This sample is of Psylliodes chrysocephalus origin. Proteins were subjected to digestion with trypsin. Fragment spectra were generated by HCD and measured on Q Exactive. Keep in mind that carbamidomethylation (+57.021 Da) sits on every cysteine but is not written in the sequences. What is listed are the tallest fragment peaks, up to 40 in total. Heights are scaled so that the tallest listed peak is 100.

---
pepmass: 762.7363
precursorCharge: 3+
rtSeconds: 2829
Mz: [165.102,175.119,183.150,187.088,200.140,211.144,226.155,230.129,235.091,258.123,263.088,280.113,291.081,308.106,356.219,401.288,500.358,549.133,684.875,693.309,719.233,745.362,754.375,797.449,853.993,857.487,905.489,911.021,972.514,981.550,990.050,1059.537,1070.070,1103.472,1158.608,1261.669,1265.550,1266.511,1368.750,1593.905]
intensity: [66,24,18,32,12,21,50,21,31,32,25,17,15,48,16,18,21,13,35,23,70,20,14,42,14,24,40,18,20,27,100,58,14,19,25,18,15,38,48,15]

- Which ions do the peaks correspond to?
  y18 2+ 990.050, y9 1059.537, PK internal 226.155, b2 308.106, y12 1368.750, y14 2+ 797.449, y12 2+ 684.875, y18-NH3 2+ 981.550, y10 1158.608, y7 857.487, y1 175.119, b6 693.309, LP internal 211.144, y4 500.358, y8 972.514, y16 2+ 911.021, y3 401.288, LP-CO internal 183.150, a2 280.113, y14 1593.905, y15 2+ 853.993, y19 2+ 1070.070

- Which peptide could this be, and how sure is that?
  FCGTNLPKPIVSDNNEVIIR, 99%